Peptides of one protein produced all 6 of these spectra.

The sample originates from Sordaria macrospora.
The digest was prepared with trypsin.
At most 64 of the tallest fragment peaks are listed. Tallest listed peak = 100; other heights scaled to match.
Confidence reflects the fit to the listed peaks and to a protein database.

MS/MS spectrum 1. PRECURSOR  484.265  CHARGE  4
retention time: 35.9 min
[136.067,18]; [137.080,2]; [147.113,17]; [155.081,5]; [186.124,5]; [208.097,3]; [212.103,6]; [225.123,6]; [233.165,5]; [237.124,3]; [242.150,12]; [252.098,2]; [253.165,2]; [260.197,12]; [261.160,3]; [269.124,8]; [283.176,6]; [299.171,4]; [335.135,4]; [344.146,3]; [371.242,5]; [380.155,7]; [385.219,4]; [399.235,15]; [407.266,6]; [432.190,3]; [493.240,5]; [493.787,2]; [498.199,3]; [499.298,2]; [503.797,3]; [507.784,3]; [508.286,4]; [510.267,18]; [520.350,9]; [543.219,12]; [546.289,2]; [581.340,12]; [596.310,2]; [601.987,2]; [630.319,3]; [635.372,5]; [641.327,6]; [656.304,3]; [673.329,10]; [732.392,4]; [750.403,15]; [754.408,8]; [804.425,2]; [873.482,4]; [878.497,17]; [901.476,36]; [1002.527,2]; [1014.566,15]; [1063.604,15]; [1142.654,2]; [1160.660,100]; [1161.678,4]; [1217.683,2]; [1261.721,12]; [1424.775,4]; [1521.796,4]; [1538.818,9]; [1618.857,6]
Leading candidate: IQGPNYTPGKKDDLFIK
Probability correct: 99%
Peak annotations:
147.11  y1
155.08  internal GP
186.12  internal GK
212.10  internal PN
225.12  b2-17
233.17  internal LF-28
242.15  b2
260.20  y2
261.16  internal LF
269.12  internal GPN
283.18  internal PGK
299.17  b3
344.15  internal DDL
407.27  y3
432.19  internal GPNY
493.24  b5-17
503.80  y8(2+)
510.27  b5
520.35  y4
635.37  y5
641.33  b12-18(2+)
656.30  b6-17
673.33  b6
732.39  y6-18
750.40  y6
878.50  y7
1063.60  y9
1142.65  y10-18
1160.66  y10
1261.72  y11
1424.78  y12
1521.80  y13-17
1538.82  y13
1618.86  y14-17

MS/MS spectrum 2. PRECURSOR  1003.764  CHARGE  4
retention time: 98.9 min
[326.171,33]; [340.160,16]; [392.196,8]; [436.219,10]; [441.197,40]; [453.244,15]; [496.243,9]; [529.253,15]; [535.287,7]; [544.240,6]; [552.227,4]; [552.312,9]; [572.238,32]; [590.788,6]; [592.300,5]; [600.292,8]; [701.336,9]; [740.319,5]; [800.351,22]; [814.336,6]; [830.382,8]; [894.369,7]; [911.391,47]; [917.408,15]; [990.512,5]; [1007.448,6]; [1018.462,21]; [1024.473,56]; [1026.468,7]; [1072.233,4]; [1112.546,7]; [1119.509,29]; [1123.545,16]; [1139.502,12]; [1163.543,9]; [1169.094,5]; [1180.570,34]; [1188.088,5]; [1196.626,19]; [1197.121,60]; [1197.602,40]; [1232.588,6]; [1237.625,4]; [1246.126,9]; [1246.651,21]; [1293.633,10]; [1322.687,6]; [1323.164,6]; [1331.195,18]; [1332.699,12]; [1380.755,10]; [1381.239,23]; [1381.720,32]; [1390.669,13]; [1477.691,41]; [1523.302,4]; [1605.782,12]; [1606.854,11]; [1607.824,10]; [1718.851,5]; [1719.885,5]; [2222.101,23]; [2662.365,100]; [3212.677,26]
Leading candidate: VEPIDDMPAGNIVGLVGIDQFLLKSGTLTTSETAHNMK
Probability correct: 99%
Peak annotations:
326.17  b3
340.16  y9(3+)
392.20  y3
441.20  internal PIDD
453.24  internal PAGNI
529.25  y4
552.31  internal PAGNIV
572.24  internal PIDDM
600.29  y5
701.34  y6
800.35  b7
830.38  y7
917.41  y8
1007.45  b10-18
1018.46  y9
1119.51  y10
1139.50  b11
1188.09  y22-17(2+)
1196.63  y22(2+)
1232.59  y11
1237.63  y23-17(2+)
1246.13  y23(2+)
1322.69  y25-17(2+)
1331.20  y25(2+)
1380.76  y26(2+)
1381.72  b27-18(2+)
1390.67  y13
1477.69  y14
1605.78  y15
1606.85  y31(2+)
1718.85  y16
2222.10  y20
2662.37  b26-17
3212.68  y31

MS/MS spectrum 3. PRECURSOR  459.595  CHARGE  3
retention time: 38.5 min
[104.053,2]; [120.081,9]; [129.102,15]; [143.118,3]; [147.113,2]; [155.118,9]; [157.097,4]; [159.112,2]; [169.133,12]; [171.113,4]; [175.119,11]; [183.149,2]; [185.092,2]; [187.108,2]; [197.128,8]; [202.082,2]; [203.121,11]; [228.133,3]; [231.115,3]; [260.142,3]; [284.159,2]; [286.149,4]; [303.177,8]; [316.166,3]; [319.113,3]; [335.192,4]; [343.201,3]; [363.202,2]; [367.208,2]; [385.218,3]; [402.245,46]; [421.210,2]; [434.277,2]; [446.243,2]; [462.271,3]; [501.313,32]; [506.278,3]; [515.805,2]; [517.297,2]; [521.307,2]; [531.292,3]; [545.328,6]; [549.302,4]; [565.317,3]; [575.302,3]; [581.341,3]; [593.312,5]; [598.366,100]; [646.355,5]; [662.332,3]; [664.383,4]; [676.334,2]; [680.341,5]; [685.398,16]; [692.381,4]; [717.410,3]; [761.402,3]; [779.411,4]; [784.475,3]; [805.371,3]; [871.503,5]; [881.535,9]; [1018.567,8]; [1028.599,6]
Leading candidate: VMKFSVSPVVQR
Probability correct: 99%
Peak annotations:
104.05  immonium M
120.08  immonium F
157.10  internal SP-28
159.11  internal SV-28
169.13  internal PV-28
175.12  y1
185.09  internal SP
187.11  internal SV
197.13  internal PV
203.12  a2
228.13  internal VQ
231.12  b2
260.14  internal MK
284.16  internal VSP
286.15  y2-17
303.18  y2
343.20  y6(2+)
363.20  internal KFS
385.22  y3-17
402.25  y3
421.21  internal FSVS
462.27  internal KFSV
501.31  y4
506.28  b4
565.32  y10-17(2+)
575.30  b5-18
581.34  y5-17
593.31  b5
598.37  y5
664.38  a6
685.40  y6
692.38  b6
761.40  b7-18
779.41  b7
871.50  y8
1018.57  y9

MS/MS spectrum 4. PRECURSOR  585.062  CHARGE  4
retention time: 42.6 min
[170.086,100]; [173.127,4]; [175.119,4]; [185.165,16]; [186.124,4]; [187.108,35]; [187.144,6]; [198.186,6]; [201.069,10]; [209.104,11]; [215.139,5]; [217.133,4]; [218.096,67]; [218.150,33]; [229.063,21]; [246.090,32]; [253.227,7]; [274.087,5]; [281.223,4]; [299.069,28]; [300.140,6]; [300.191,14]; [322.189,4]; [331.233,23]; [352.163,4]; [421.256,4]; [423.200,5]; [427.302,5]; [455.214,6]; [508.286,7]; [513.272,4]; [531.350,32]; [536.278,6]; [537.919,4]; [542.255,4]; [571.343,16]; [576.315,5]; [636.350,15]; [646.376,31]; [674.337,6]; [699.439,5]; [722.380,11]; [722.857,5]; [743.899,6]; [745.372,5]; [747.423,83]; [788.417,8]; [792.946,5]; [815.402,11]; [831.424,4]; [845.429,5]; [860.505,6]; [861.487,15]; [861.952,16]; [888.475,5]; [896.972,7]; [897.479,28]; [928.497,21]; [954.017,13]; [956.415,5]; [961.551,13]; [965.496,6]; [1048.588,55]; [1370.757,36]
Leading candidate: NMSVIAHVDHGKSTLTDSLLAK
Probability correct: 99%
Peak annotations:
186.12  internal GK
187.11  internal SV
187.14  internal TL-28
209.10  internal AH
215.14  internal TL
218.10  a2
218.15  y2
229.06  b2-17
246.09  b2
300.19  internal SVI
322.19  internal IAH
331.23  y3
352.16  internal HVD
421.26  internal VIAH
423.20  internal AHVD
531.35  y5
646.38  y6
747.42  y7
860.51  y8
888.48  y17-17(2+)
896.97  y17(2+)
961.55  y9
1048.59  y10
1370.76  y13

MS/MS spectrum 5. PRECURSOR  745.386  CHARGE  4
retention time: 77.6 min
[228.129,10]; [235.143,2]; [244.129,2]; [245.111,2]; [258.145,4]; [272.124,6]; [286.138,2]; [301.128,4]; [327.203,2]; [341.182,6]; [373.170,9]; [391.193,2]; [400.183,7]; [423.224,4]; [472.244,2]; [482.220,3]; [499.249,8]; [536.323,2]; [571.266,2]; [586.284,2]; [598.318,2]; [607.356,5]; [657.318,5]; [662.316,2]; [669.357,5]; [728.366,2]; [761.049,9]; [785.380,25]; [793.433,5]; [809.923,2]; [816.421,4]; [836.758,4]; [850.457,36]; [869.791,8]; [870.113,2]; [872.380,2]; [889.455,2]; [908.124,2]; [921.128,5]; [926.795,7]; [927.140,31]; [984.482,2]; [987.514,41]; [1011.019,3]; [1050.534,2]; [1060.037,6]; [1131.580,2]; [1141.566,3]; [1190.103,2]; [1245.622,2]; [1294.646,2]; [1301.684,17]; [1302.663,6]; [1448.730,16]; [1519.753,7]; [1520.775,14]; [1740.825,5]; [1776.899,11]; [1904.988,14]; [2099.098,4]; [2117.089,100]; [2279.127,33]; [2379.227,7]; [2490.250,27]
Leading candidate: SLGDVQVYPDKGTVAFGSGLHGWAFTIR
Probability correct: 99%
Peak annotations:
244.13  internal DK
258.15  b3
272.12  internal GDV
286.14  internal LGD
327.20  internal VQV
341.18  internal PDK
373.17  b4
400.18  internal GDVQ
472.24  b5
499.25  internal PDKGT
536.32  y4
598.32  internal PDKGTV
607.36  y5
793.43  y6
809.92  y15(2+)
850.46  y7
926.80  y26(3+)
987.51  y8
1050.53  y20-17(2+)
1131.58  y21-18(2+)
1190.10  y22(2+)
1245.62  y23-17(2+)
1301.68  y12
1448.73  y13
1519.75  y14
1776.90  y17
1904.99  y18
2099.10  y20-18
2117.09  y20
2379.23  y22
2490.25  y23-17
Another precursor seems to contribute: HYQAAWDLHKDIVYLNNLGAAYFEK (4+, m/z 745.63): b2 301.13, y3 423.22, y4 586.28, y5 657.32, y7 785.38

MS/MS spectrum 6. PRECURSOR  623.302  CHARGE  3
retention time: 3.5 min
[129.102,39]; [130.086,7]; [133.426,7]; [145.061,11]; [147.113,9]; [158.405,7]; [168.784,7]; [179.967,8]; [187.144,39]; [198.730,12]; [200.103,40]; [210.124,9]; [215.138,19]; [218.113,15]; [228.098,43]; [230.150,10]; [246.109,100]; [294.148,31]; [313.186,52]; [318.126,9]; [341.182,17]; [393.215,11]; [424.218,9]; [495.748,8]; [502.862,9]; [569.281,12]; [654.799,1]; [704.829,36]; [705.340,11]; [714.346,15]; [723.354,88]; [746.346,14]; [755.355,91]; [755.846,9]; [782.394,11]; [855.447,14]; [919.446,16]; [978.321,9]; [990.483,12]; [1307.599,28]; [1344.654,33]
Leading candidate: SGTLTTSETAHNM[Oxidation]KVM[Oxidation]K
Probability correct: 99%
Peak annotations:
129.10  y1-18
130.09  y1-17
145.06  b2
147.11  y1
187.14  internal TL-28
215.14  internal TL
218.11  a3
228.10  b3-18
230.15  y2-64
246.11  b3
294.15  y2
318.13  internal TSE
341.18  b4-18
393.22  y3
495.75  y8(2+)
704.83  y12(2+)
723.35  y13-64(2+)
746.35  y13-18(2+)
755.36  y13(2+)
782.39  y6
855.45  y7-64
919.45  y7
990.48  y8
1307.60  y11
1344.65  y12-64

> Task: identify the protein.
Elongation factor 2 (SMACR_00852, A0A8S9A7J5).

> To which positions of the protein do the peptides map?
NMSVIAHVDHGKSTLTDSLLAK (21-42), SLGDVQVYPDKGTVAFGSGLHGWAFTIR (198-225), IQGPNYTPGKKDDLFIK (414-430), VEPIDDMPAGNIVGLVGIDQFLLKSGTLTTSETAHNMK (443-480), SGTLTTSETAHNMKVMK (467-483), VMKFSVSPVVQR (481-492).

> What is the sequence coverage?
Coverage: 117 of 844 residues, 14%.